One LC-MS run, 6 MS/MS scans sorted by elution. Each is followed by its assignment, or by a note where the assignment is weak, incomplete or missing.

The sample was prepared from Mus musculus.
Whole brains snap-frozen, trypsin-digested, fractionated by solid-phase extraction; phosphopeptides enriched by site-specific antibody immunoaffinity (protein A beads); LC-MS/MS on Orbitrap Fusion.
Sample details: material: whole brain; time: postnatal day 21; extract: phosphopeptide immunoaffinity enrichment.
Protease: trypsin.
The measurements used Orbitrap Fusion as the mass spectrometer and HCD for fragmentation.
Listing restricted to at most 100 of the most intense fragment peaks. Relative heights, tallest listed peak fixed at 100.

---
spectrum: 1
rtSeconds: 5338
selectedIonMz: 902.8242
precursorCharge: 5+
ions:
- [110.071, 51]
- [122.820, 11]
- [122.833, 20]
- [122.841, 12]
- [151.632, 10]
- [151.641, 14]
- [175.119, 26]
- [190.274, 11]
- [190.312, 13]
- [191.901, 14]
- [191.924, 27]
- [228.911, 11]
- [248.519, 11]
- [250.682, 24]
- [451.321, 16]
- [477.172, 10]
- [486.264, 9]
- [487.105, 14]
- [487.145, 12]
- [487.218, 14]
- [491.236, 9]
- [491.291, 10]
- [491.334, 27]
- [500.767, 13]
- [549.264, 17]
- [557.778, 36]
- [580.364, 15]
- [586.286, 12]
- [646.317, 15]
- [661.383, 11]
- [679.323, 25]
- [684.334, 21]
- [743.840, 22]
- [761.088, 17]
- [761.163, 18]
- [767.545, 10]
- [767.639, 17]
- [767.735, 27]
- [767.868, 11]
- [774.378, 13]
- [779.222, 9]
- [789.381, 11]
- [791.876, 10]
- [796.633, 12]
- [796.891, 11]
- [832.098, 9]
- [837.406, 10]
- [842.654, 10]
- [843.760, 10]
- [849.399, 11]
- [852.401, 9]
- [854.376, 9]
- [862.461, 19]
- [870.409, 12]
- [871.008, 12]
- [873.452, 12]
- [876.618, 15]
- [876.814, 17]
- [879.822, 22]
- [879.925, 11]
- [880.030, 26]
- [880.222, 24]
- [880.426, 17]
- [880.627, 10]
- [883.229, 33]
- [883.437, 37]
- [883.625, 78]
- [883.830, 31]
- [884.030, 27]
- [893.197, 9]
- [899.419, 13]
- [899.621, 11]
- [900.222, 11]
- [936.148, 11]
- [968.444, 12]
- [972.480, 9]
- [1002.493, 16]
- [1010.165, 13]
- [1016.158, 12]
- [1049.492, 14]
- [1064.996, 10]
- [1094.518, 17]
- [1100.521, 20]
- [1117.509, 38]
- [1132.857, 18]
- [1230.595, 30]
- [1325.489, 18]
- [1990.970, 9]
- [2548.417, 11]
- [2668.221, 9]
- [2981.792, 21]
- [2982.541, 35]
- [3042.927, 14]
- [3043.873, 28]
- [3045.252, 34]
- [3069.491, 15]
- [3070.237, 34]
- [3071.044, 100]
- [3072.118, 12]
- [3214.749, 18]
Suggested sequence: (+304.21)-ELNSNHDGADETS(+79.97)EK(+304.21)EQQEAIEHIDEVQNEIDR
Reliability: low
Alternative assignments: (+304.21)-ELNSNHDGADET(+79.97)SEK(+304.21)EQQEAIEHIDEVQNEIDR [very low]
Same sequence; the site is what is uncertain.
Fragment matches, assuming the first: y1 at 175.119; y5 at 646.317; y6 at 774.378; y7 at 873.452; y8 at 1002.493; y9 at 1117.509; y10 at 1230.595; y11^2 at 684.334; y26^3 at 1132.857; b3 at 661.383; b5 at 862.461; b7^2 at 557.778; b8^2 at 586.286; b10^2 at 679.323; b11^2 at 743.840; y13-NH3^2 at 796.891; b7-NH3^2 at 549.264; precursor-H3PO4^5 at 883.229; precursor-NH3^5 at 899.419; imm(H) at 110.071; precursor-H3PO4^5 M+1 at 883.437; precursor-NH3^5 M+1 at 899.621

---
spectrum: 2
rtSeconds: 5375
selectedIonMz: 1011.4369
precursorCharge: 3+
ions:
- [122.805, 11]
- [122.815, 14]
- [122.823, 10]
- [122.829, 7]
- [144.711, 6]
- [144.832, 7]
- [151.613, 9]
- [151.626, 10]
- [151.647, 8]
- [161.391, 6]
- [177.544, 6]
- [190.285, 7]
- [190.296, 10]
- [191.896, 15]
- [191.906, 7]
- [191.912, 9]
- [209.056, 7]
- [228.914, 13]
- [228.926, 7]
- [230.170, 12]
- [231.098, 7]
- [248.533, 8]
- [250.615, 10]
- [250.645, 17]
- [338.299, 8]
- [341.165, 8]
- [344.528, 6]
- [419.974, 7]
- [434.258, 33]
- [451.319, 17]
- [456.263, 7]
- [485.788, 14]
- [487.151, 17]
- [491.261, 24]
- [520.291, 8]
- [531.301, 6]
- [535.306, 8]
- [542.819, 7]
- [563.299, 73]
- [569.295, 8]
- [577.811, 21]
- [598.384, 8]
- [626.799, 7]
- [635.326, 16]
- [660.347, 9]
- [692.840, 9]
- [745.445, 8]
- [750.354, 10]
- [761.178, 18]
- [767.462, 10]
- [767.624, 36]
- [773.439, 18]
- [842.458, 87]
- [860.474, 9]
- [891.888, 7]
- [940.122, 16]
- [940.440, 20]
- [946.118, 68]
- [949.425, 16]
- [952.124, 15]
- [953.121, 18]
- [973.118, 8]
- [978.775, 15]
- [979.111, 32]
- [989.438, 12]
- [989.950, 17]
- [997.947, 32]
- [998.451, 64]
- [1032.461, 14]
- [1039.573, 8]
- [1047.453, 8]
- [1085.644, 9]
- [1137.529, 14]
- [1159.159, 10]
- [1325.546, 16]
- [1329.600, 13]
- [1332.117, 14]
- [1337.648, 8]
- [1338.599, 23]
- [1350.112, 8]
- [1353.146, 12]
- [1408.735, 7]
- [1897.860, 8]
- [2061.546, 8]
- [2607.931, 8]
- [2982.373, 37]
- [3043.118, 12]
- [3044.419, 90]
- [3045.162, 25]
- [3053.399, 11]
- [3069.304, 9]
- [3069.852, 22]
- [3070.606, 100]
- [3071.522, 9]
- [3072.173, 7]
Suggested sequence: (+304.21)-EEPIS(+79.97)PPGEDDDDDS(+79.97)SERFK(+304.21)
Reliability: fairly high
Alternative assignments: (+304.21)-EEPIS(+79.97)PPGEDDDDDSS(+79.97)ERFK(+304.21) [very low]
Same sequence; the site is what is uncertain.
Fragment matches, assuming the first: y1 at 451.319; y2 at 598.384; y5^2 at 485.788; y6^2 at 569.295; y7^2 at 626.799; b1 at 434.258; b2 at 563.299; b3 at 660.347; b4 at 773.439; b5 at 940.440; y6-H3PO4 at 1039.573; y6-H3PO4^2 at 520.291; y7-H3PO4^2 at 577.811; y8-H3PO4^2 at 635.326; y9-H3PO4^2 at 692.840; y10-H3PO4^2 at 750.354; y14-H3PO4 at 1897.860; y14-H3PO4^2 at 949.425; y15-H3PO4^2 at 997.947; b5-H3PO4 at 842.458; b10-H3PO4 at 1337.648; a2 at 535.306; a4 at 745.445; precursor-H3PO4^3 at 978.775; precursor-H3PO4^3 M+1 at 979.111; y15-H3PO4^2 M+1 at 998.451

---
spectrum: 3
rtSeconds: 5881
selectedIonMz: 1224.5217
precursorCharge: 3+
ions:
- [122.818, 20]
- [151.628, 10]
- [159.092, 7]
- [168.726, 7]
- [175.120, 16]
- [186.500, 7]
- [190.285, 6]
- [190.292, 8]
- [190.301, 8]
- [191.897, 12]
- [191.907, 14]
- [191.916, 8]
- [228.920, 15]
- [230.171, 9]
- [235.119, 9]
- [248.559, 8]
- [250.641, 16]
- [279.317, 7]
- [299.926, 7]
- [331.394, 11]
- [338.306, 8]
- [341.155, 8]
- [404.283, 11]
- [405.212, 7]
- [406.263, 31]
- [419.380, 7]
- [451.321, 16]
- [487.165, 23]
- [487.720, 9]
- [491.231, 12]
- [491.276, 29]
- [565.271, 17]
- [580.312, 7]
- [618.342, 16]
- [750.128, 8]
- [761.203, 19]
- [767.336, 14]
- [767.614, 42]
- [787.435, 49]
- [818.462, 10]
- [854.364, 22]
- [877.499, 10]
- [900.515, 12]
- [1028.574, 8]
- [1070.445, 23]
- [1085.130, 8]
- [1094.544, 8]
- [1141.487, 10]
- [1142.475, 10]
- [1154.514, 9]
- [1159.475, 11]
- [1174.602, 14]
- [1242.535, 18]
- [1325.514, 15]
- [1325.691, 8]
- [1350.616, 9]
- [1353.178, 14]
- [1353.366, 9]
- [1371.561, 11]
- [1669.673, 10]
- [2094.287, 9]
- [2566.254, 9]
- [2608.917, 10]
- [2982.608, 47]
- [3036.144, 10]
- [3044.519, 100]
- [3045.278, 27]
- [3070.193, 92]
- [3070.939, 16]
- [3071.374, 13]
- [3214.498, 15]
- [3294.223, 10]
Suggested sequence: (+304.21)-TPDLSNQNS(+79.97)SDQANEEWETASESSDFNER
Reliability: low
Alternative assignments: (+304.21)-TPDLSNQNSS(+79.97)DQANEEWETASESSDFNER [low]
Same sequence; the site is what is uncertain.
Fragment matches, assuming the first: y1 at 175.120; y4 at 565.271; y6 at 767.336; y7 at 854.364; y9 at 1070.445; y10 at 1141.487; y11 at 1242.535; y12 at 1371.561; b1 at 406.263; b3 at 618.342; b5 at 818.462; b8 at 1174.602; y14-NH3 at 1669.673; y26-H2O at 3036.144; imm(W) at 159.092

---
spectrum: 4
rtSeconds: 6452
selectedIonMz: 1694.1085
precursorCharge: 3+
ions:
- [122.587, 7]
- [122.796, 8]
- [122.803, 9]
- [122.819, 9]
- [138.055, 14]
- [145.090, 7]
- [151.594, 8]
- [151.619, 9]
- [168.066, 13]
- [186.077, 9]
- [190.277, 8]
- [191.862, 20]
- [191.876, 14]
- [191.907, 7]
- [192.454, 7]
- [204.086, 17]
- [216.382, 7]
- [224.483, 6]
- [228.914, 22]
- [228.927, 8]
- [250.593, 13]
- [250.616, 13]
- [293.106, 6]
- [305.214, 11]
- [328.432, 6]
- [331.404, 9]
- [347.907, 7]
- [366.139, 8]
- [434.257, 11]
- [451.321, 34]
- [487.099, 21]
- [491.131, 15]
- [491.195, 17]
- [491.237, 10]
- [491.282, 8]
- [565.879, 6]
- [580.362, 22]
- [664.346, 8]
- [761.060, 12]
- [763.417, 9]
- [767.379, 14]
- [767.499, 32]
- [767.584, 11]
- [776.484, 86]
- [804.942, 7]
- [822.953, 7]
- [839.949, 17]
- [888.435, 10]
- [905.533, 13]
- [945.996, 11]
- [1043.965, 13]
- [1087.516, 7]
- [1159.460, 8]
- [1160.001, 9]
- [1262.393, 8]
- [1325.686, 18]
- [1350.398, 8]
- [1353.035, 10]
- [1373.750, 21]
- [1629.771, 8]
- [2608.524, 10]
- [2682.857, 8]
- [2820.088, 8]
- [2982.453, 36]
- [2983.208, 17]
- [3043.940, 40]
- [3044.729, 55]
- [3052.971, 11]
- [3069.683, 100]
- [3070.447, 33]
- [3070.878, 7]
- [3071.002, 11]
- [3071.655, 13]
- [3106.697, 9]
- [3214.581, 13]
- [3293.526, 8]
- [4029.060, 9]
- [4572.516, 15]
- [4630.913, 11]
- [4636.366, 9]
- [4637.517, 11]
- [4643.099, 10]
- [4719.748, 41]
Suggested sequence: (+304.21)-ETEVS(+79.97)K(+304.21)GSAES(+79.97)PDEGITTTEGEGEC(+57.02)EQTPEELEPVEK(+304.21)
Reliability: low
Alternative assignments: (+304.21)-ETEVSK(+304.21)GS(+79.97)AES(+79.97)PDEGITTTEGEGEC(+57.02)EQTPEELEPVEK(+304.21) [very low]
Same sequence; the site is what is uncertain.
Fragment matches, assuming the first: y1 at 451.321; y2 at 580.362; y4 at 776.484; y5 at 905.533; y9 at 1373.750; b1 at 434.257; b3 at 664.346; b4 at 763.417; b10-H3PO4^2 at 804.942; b11-H3PO4^2 at 888.435; b15-H3PO4^2 at 1087.516; whole tag at 305.214

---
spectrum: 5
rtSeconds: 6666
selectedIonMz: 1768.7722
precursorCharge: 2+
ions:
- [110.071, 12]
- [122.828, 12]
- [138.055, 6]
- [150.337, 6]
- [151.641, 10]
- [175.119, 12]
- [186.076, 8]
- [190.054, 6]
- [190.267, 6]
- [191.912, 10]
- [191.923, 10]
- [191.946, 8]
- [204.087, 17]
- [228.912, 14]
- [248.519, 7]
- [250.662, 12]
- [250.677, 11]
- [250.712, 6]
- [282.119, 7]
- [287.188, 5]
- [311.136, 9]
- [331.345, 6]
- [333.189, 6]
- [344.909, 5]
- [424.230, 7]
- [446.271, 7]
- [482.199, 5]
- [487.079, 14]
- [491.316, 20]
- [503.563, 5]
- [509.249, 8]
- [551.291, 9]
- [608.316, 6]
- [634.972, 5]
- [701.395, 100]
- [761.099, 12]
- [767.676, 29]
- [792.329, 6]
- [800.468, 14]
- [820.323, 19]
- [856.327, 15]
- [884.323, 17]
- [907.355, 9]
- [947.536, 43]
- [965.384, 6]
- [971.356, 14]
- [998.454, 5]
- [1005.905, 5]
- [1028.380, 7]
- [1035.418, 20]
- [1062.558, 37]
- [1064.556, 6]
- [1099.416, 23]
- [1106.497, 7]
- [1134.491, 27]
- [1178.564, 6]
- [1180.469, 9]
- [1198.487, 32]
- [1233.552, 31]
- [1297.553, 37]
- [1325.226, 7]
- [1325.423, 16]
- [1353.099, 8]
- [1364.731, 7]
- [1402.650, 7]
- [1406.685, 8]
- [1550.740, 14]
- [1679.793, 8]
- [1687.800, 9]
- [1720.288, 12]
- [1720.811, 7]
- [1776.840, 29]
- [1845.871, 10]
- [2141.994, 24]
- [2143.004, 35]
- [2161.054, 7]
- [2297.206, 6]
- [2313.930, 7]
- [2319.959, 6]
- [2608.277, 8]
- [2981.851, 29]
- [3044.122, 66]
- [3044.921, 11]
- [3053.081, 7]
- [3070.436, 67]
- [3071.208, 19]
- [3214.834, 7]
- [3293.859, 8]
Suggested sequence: (+42.01)-M(+15.99)NADAEGHSGAVVPAQS(+79.97)PEGSSAADDFVPSALGTR
Reliability: high
Fragment matches: y1 at 175.119; y3 at 333.189; y4 at 446.271; y7 at 701.395; y8 at 800.468; y9 at 947.536; y10 at 1062.558; y14 at 1406.685; y16 at 1550.740; y17 at 1679.793; y18 at 1776.840; b1 at 190.054; b8 at 884.323; b9 at 971.356; b10 at 1028.380; b11 at 1099.416; b12 at 1198.487; b13 at 1297.553; b24^2 at 1180.469; y19-H3PO4 at 1845.871; y22-H3PO4 at 2141.994; b3-CH4SO at 311.136; b8-CH4SO at 820.323; b9-CH4SO at 907.355; b11-CH4SO at 1035.418; b12-CH4SO at 1134.491; b13-CH4SO at 1233.552; a8 at 856.327; internal GHS at 282.119; imm(H) at 110.071; y22-H3PO4 M+1 at 2143.004

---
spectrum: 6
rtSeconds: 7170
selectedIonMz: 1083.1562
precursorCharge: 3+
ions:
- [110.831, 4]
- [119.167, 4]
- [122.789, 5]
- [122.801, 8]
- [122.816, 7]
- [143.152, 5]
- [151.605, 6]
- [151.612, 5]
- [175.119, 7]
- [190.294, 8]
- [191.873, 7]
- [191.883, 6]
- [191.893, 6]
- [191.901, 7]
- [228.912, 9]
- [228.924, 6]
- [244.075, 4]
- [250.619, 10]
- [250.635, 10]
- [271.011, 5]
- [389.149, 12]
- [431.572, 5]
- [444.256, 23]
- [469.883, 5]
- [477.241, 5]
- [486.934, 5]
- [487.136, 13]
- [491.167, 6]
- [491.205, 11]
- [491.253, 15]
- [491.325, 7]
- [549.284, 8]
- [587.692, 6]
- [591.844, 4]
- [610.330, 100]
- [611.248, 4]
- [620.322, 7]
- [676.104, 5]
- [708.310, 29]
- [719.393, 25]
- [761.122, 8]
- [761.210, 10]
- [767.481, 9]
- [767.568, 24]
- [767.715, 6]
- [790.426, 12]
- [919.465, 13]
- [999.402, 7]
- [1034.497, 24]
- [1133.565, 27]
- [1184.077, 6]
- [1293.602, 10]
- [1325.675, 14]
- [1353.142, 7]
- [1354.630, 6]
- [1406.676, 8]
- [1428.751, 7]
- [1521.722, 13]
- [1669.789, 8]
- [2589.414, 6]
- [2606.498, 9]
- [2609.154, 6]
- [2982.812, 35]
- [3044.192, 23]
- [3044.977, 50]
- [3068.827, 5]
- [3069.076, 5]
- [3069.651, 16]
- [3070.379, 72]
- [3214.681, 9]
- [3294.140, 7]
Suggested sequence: (+304.21)-EDAVAEDVC(+57.02)IDLTC(+57.02)DSGSQAVPS(+79.97)PATR
Reliability: high
Fragment matches: y1 at 175.119; y4 at 444.256; y5 at 611.248; y6 at 708.310; b2 at 549.284; b3 at 620.322; b4 at 719.393; b5 at 790.426; b6 at 919.465; b7 at 1034.497; b8 at 1133.565; b9 at 1293.602; b10 at 1406.676; b11 at 1521.722; y6-H3PO4 at 610.330; internal C(+57.02)ID at 389.149